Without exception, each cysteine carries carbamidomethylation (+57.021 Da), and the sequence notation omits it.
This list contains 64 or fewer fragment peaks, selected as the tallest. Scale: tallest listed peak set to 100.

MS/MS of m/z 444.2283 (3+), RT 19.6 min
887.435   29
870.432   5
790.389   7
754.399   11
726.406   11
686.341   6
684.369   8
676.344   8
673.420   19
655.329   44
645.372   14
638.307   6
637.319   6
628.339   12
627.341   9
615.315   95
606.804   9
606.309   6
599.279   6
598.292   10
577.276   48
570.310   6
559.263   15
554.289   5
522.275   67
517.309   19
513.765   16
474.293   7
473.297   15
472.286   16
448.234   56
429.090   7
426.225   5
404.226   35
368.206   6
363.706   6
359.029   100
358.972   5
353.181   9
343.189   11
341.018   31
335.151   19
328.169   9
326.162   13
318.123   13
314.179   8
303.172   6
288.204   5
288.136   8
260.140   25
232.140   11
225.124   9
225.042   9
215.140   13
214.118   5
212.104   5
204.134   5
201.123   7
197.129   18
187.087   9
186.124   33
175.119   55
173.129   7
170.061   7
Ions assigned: 175.12: y1 +R; 335.15: y2 +C; 448.23: y3 +L; 577.28: y4 +E; 676.34: y5 +V; 790.39: y6 +N; 887.44: y7 +P; 522.28: y8^2+ +R; 615.32: y9^2+ +W; 288.14: b2 +TW; 655.33: b5 +RPN; 328.17: b5^2+; 754.40: b6 +V; 318.12: y2-17; 559.26: y4-18; 513.77: y8-17^2+; 606.31: y9-18^2+; 606.80: y9-17^2+; 426.23: b3-18; 637.32: b5-18; 638.31: b5-17; 260.14: a2; 627.34: a5; 726.41: a6; 186.12: int. NV-28; 212.10: int. PN; 214.12: int. NV; 343.19: int. WR; 368.21: int. RPN
Rank 1: TWRPNVELCR
Probability correct: 99%
Monoisotopic mass: 1329.6612 Da | Mass error: +1.4 ppm | Cleavages seen: 9 of 9 | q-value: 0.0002 | From protein: Tektin (TEKT5, M3YT93) | Location: 403-412 | Stretches of unproven order: none

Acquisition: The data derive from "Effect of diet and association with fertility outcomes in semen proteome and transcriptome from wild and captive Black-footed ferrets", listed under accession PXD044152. Species sampled: Mustela nigripes. Recorded for this sample: material: semen (pooled by diet group); method: C18 nanoLC 60 min, Orbitrap Exploris 480, data-dependent acquisition. Digestion was done with trypsin.